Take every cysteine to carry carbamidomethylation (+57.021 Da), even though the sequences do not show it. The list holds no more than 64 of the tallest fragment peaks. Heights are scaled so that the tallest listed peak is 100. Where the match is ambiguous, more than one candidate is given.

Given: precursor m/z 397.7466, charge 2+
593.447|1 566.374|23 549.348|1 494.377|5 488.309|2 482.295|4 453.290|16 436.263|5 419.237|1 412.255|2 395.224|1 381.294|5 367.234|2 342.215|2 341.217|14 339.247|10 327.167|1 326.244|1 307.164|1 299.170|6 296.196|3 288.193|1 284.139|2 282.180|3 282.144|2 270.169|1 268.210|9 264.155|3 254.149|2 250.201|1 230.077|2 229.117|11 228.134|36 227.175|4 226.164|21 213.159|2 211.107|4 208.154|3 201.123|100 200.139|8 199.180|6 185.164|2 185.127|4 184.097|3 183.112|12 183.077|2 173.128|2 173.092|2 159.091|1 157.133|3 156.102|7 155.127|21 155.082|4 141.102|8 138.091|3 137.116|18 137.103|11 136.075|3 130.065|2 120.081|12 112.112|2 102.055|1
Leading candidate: DLINLAK[Label:13C(6)15N(2)], 99%
Modified residues: a heavy SILAC label on K7 | Molecular formula: C29[13C]6H63N7[15N]2O11 | Mass error: -0.3 ppm | Cleavages seen: 5 of 6 | Protein match: rRNA 2'-O-methyltransferase fibrillarin (FBL, P22087) | Observed mass: 793.479 Da | Residues whose order the peaks leave open: D1-L2
Peak assignments:
593.447|1(?) 566.374|23(y5) 549.348|1(y5-NH3) 494.377|5(?) 488.309|2(?) 482.295|4(?) 453.290|16(y4) 436.263|5(y4-NH3) 419.237|1(?) 412.255|2(int INLA) 395.224|1(?) 381.294|5(?) 367.234|2(?) 342.215|2(?) 341.217|14(int LIN) 339.247|10(y3) 327.167|1(?) 326.244|1(?) 307.164|1(?) 299.170|6(int NLA) 296.196|3(?) 288.193|1(?) 284.139|2(?) 282.180|3(?) 282.144|2(?) 270.169|1(?) 268.210|9(?) 264.155|3(?) 254.149|2(?) 250.201|1(?) 230.077|2(?) 229.117|11(b2) 228.134|36(int IN) 227.175|4(int LI) 226.164|21(y2) 213.159|2(?) 211.107|4(b2-H2O) 208.154|3(y2-H2O) 201.123|100(a2) 200.139|8(int IN-CO) 199.180|6(int LI-CO) 185.164|2(?) 185.127|4(int LA) 184.097|3(?) 183.112|12(?) 183.077|2(?) 173.128|2(?) 173.092|2(?) 159.091|1(?) 157.133|3(int LA-CO) 156.102|7(?) 155.127|21(y1) 155.082|4(?) 141.102|8(?) 138.091|3(?) 137.116|18(y1-H2O) 137.103|11(?) 136.075|3(?) 130.065|2(?) 120.081|12(?) 112.112|2(?) 102.055|1(?)

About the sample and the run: The sample was obtained from Homo sapiens. Recorded for this sample: strain: HEK293T; material: nuclear extract pull-down; extract: mononucleosome pull-down, in-gel digest; bait: H2AK119ub1 mononucleosome and unmodified H2A mononucleosome mixed. The sample was digested using trypsin. Fragment spectra were generated by HCD and measured on Q Exactive.